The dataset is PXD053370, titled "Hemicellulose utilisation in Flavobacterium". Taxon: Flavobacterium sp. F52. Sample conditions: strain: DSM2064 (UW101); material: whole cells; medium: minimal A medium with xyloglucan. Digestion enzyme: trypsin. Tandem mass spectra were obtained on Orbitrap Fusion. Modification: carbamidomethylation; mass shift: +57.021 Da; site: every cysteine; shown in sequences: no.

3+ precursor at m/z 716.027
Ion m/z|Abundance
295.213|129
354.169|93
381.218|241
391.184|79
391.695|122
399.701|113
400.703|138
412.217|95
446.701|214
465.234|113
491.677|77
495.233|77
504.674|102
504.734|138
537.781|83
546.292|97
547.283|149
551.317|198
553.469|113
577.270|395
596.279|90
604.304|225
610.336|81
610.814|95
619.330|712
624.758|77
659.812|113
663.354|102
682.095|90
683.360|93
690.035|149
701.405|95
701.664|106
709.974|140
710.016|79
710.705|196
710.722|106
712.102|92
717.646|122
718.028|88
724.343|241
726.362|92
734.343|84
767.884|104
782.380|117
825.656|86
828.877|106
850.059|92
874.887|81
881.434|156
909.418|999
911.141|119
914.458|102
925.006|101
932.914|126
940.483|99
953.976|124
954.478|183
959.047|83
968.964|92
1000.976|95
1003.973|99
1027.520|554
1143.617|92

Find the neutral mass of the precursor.
2145.059 Da, i.e. (m/z − 1.00728) × 3.

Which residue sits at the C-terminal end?
That is lysine (K).

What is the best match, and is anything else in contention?
1. ERYQFGQPISNFQGISFK - 0.99

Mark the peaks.
391.18 is b6²⁺, 412.22 is int. PISN, 446.70 is b7-NH3²⁺, 551.32 is y5, 577.27 is b4, 610.81 is y11-NH3²⁺, 619.33 is y11²⁺, 683.36 is y12²⁺, 710.02 is precursor-H2O³⁺, 724.34 is b5, 734.34 is b12²⁺, 909.42 is b7, 940.48 is y8, 1027.52 is y9

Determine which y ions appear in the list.
y5, y8, y9, y11 and y12.

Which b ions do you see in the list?
b4, b5, b6, b7 and b12.

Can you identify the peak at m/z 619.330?
The ion observed at m/z 619.330 is y11²⁺. It represents the last 11 residues (PISNFQGISFK), charge 2+.